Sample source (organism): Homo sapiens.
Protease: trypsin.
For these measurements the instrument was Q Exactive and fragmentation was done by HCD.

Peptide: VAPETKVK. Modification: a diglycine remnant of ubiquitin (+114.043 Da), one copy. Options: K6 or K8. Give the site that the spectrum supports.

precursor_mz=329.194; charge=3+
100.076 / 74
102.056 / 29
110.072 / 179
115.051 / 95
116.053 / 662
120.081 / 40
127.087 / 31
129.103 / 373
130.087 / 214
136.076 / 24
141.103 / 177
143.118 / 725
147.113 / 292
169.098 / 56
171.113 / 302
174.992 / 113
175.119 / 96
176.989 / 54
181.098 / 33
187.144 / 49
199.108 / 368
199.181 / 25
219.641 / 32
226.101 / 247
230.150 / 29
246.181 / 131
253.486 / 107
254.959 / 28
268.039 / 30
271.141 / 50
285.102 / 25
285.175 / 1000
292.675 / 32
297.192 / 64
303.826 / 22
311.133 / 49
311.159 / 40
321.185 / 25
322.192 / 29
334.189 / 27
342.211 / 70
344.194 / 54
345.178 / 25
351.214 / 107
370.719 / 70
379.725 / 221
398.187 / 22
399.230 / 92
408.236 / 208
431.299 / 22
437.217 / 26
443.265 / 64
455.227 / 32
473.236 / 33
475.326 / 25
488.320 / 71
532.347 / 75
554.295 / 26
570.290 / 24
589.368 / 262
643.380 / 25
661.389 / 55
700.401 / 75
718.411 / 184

The modification sits at K6, so the peptide is VAPETK(gg)VK. Compatible with y(1) at 147.113 and y(2) at 246.181: K6. Not compatible: K8.

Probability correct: 0.99
Identified fragments:
  102.06 immonium E
  129.10 y(1)-18
  130.09 y(1)-17
  143.12 a(2)
  147.11 y(1)
  171.11 b(2)
  246.18 y(2)
  399.23 y(6)-18^2
  408.24 y(6)^2
  443.27 TK(gg)V internal
  455.23 ETK(gg)-18 internal
  473.24 ETK(gg) internal
  488.32 y(3)
  570.29 PETK(gg) internal
  589.37 y(4)
  700.40 y(5)-18
  718.41 y(5)